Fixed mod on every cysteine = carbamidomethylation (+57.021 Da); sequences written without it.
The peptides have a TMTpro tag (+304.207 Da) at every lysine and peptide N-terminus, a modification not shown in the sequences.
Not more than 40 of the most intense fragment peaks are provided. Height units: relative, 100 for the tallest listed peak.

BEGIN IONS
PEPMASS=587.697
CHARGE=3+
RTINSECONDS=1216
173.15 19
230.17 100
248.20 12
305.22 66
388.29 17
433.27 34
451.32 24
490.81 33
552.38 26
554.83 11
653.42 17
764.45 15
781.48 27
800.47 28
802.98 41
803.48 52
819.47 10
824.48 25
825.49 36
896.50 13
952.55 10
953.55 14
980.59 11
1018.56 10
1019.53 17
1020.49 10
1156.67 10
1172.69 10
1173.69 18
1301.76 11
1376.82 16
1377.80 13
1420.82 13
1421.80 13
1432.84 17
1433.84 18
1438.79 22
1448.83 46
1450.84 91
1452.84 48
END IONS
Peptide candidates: {"QKDQTTK": "99%"}
Mods: only the fixed ones
Matched intensity: 23%
Protein's organism: Mus musculus
Neutral mass: 1760.069 Da
Fragment matches:
y1	451.32
y3	653.42
y4	781.48
y5	896.50
b1	433.27
b3^2	490.81
b4^2	554.83
y4-NH3	764.45
tag ion	305.22

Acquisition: Species: Mus musculus. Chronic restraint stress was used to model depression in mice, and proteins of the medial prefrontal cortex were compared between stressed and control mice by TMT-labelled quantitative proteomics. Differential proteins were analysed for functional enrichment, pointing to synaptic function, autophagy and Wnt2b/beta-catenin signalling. Digestion enzyme: trypsin. The mass spectrometer used for acquisition was Orbitrap Fusion Lumos.